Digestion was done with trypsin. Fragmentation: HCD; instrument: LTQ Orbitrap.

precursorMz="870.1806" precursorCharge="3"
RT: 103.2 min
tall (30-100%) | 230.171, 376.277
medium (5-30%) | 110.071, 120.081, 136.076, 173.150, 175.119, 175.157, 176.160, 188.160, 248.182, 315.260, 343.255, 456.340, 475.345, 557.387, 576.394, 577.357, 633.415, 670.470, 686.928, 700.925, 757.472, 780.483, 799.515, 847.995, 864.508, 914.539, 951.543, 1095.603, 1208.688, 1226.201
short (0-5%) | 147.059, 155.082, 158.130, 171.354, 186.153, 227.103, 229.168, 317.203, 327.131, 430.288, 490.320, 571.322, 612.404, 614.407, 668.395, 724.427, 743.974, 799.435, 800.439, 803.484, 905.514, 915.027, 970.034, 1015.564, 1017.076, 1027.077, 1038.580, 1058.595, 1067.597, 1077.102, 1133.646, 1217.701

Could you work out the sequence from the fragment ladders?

Since the precursor at m/z 870.1806 has charge 3+, its neutral mass is 2607.520 Da.

Take water plus a proton (19.018) as the start and read the y series from the C-terminus:
y1 376.277: +357.259 = K(+229.16)
y2 475.345: +99.068 = V
y3 576.394: +101.049 = T
y4 633.415: +57.021 = G
y5 780.483: +147.068 = F
y7 951.543: +171.060 = possibly G + N (order not shown)
y8 1038.580: +87.037 = S
y9 1095.603: +57.023 = G
y10 1208.688: +113.085 = L/I
Intact peptide (MH+) less the final y ion: 1399.84 = unidentified residues

b series, N-terminal residue first, counted from a proton (1.007):
b1 343.255: +342.248 = L/I with the terminal +229.16
b2 456.340: +113.085 = L/I
b3 557.387: +101.047 = T
b4 670.470: +113.083 = L/I
b5 799.515: +129.045 = E
b6 914.539: +115.024 = D

From b 914.539, y 1208.688 and the neutral mass: 486.31 = possibly E + K(+229.16) (order not shown)

Combined: [TMT6plex]-LLTLED(486.31 Da)LGS(171.060 Da)FGTVK[TMT6plex]. These steps give only the mass of each gap. L = Leu or Ile.

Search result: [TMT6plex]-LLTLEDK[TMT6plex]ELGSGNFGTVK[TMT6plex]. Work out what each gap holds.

The gap of 486.31 is K[TMT6plex]E, calculated 486.300.
The gap of 171.060 is GN, calculated 171.064.
Peptide mass: 2607.509 Da (calculated).

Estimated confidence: 0.99
Annotated peaks: 120.081 immonium F; 230.171 intact tag; 315.260 a1; 343.255 b1; 376.277 y1; 456.340 b2; 475.345 y2; 557.387 b3; 576.394 y3; 633.415 y4; 670.470 b4; 700.925 b8++; 757.472 b9++; 780.483 y5; 799.515 b5; 847.995 y12++; 864.508 precursor-NH3+++; 905.514 y13++; 914.539 b6; 915.027 b13++; 951.543 y7; 970.034 y14++; 1017.076 b15++; 1038.580 y8; 1058.595 b16-H2O++; 1067.597 b16++; 1077.102 y16++; 1095.603 y9; 1133.646 y17++; 1208.688 y10
Apparently also in the isolation window: [TMT6plex]-SLFFPDEAINK[TMT6plex], 2+, precursor 870.00. Ions: 430.288 b2; 490.320 y2; 577.357 b3; 724.427 b4; 803.484 y5; 1015.564 y7